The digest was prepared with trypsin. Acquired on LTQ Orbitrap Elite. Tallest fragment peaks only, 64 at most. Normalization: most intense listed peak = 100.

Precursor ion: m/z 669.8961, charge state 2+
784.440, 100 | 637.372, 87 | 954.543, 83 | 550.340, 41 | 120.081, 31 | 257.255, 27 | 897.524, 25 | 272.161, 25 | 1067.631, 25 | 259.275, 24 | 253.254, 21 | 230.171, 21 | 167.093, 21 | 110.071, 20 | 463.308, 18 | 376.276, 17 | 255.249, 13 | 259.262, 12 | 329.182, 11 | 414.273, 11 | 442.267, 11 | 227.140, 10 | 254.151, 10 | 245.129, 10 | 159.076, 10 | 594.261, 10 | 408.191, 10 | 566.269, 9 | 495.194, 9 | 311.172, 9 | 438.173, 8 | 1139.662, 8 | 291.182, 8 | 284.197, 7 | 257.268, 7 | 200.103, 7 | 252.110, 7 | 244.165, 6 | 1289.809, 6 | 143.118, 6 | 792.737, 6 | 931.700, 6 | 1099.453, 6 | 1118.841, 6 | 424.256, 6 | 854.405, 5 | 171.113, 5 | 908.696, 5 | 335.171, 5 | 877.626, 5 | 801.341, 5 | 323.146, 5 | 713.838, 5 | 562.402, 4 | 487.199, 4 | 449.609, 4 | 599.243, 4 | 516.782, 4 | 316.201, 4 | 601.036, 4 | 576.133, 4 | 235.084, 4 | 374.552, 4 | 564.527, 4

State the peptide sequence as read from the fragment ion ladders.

In neutral form, the 2+ precursor at m/z 669.8961 has a mass of 1337.778 Da.

y series | from C-terminus | start H2O + H+ (19.018):
y1 376.276: +357.258 = K(+229.16)
y2 463.308: +87.032 = S
y3 550.340: +87.032 = S
y4 637.372: +87.032 = S
y5 784.440: +147.068 = F
y6 897.524: +113.084 = L/I
y7 954.543: +57.019 = G
y8 1067.631: +113.088 = L/I
MH+ minus the last y ion: 271.15 = a stretch of undetermined residues

b ions, from the N-terminus, starting at a proton (1.007):
b2 159.076: +158.069 = a gap that may be A + S, or G + T (this step gives no order)
b3 272.161: +113.085 = L/I
b5 442.267: +170.106 = a gap that may be A + V, or G + L/I (this step gives no order)

Partial sequence: [158.069]LLGLFSSSK[TMT6plex]. Each L may be isoleucine.

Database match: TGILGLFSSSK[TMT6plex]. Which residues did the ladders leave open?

158.069 Da is TG, whose residues add up to 158.069.
Peptide mass: 1337.776 Da (calculated).

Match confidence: 99%
Explained peaks: F immonium 120.081; int. GI-CO 143.118; b2 159.076; int. GI 171.113; tag ion 230.171; a3 244.165; b3-H2O 254.151; b3 272.161; int. GIL 284.197; y1 376.276; a5 414.273; b5-H2O 424.256; b5 442.267; y2 463.308; y3 550.340; y4 637.372; y5 784.440; y6 897.524; y7 954.543; y8 1067.631